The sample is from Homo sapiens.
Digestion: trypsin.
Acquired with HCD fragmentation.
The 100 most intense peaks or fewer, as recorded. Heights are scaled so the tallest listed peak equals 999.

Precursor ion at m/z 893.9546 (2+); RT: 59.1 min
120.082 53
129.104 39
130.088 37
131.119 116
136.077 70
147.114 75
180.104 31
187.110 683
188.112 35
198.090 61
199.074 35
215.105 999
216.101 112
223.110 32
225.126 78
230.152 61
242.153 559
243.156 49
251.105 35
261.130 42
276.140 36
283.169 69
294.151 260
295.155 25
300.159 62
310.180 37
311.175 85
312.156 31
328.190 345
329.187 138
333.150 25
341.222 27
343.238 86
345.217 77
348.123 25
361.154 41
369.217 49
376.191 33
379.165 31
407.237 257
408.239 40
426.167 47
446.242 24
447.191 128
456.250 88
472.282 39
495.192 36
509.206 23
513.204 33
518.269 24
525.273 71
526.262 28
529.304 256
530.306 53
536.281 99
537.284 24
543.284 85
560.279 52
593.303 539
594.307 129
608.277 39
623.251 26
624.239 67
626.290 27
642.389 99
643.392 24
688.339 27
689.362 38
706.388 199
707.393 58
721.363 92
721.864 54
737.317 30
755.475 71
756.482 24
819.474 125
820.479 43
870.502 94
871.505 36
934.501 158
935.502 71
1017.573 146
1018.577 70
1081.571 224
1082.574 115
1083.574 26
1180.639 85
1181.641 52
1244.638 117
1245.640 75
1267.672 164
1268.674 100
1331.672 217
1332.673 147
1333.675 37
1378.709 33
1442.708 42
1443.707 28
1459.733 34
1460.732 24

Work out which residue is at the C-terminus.
K = lysine.

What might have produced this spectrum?
* DVLQSYFDLLGELM(ox)K (0.99)

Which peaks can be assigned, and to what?
147.114 (y1), 294.151 (y2), 407.237 (y3), 536.281 (y4), 593.303 (y5), 706.388 (y6), 819.474 (y7), 934.501 (y8), 1081.571 (y9), 1244.638 (y10), 1331.672 (y11), 1459.733 (y12), 215.105 (b2), 328.190 (b3), 456.250 (b4), 543.284 (b5), 129.104 (y1-H2O), 130.088 (y1-NH3), 230.152 (y2-CH4SO), 276.140 (y2-H2O), 343.238 (y3-CH4SO), 472.282 (y4-CH4SO), 518.269 (y4-H2O), 529.304 (y5-CH4SO), 642.389 (y6-CH4SO), 689.362 (y6-NH3), 755.475 (y7-CH4SO), 870.502 (y8-CH4SO), 1017.573 (y9-CH4SO), 1180.639 (y10-CH4SO), 1267.672 (y11-CH4SO), 1442.708 (y12-NH3), 721.363 (y12-H2O^2+), 310.180 (b3-H2O), 525.273 (b5-H2O), 688.339 (b6-H2O), 187.110 (a2), 198.090 (int(QS-H2O)), 216.101 (int(QS)), 223.110 (int(SY-CO)), 242.153 (int(LQ)), 251.105 (int(SY)), 261.130 (int(LM(ox))), 300.159 (int(LGE)), 311.175 (int(LQS-H2O)), 329.187 (int(LQS)), 341.222 (int(VLQ)), 361.154 (int(QSY-H2O)), 376.191 (int(FDL)), 379.165 (int(QSY)), 513.204 (int(SYFD)), 120.082 (imm. F), 136.077 (imm. Y), 188.112 (a2 isotope), 243.156 (int(LQ) isotope), 295.155 (y2 isotope), 408.239 (y3 isotope), 530.306 (y5-CH4SO isotope), 537.284 (y4 isotope), 594.307 (y5 isotope), 643.392 (y6-CH4SO isotope), 707.393 (y6 isotope), 721.864 (y12-H2O^2+ isotope), 756.482 (y7-CH4SO isotope), 820.479 (y7 isotope), 871.505 (y8-CH4SO isotope), 935.502 (y8 isotope), 1018.577 (y9-CH4SO isotope), 1082.574 (y9 isotope), 1083.574 (y9 2nd isotope), 1181.641 (y10-CH4SO isotope), 1245.640 (y10 isotope), 1268.674 (y11-CH4SO isotope), 1332.673 (y11 isotope), 1333.675 (y11 2nd isotope), 1443.707 (y12-NH3 isotope), 1460.732 (y12 isotope)

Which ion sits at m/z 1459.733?
m/z 1459.733, ion y12, the last 12 residues (QSYFDLLGELMK), charge 1+.

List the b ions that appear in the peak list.
b2, b3, b4 and b5.

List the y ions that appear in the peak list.
y1, y2, y3, y4, y5, y6, y7, y8, y9, y10, y11 and y12.

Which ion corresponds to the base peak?
What appears at m/z 215.105 is b2, namely the first 2 residues (DV), charge 1+.